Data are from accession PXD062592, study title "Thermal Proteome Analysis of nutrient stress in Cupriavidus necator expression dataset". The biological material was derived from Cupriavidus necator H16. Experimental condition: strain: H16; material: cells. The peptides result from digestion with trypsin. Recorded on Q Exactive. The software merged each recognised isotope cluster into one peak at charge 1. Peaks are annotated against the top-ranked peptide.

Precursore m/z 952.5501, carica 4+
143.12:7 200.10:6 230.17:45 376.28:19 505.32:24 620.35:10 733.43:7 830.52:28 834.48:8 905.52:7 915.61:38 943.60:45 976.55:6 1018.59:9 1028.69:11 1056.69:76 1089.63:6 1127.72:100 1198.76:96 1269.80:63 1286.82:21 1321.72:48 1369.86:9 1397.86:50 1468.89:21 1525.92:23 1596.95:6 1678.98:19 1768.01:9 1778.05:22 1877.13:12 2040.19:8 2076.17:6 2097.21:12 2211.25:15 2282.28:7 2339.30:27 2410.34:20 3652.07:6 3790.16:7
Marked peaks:
376.28	y1
505.32	y2
620.35	y3
733.43	y4
834.48	y5
905.52	y6
976.55	y7
1321.72	y10
1678.98	y11
1778.05	y12
1877.13	y13
2040.19	y14
2097.21	y15
2211.25	y16
2282.28	y17
2339.30	y18
2410.34	y19
830.52	b3
943.60	b4
1056.69	b5
1127.72	b6
1198.76	b7
1269.80	b8
1397.86	b9
1468.89	b10
1525.92	b11
1596.95	b12
1768.01	b14
915.61	a4
1028.69	a5
1369.86	a9
200.10	internal-AQ
230.17	whole tag
Rank 1: [TMT6plex]-K[TMT6plex]ENIIAAAQAGANGYVVK[TMT6plex]PFTAATLDEK[TMT6plex]
How sure: confident, 99%
Lower-ranked matches: -
Calculated monoisotopic mass: 3806.1754 Da
Precursor error: -1.1 ppm
Cleavages seen: 23 of 27
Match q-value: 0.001
Organism: Cupriavidus necator
Observed mass: 3806.171 Da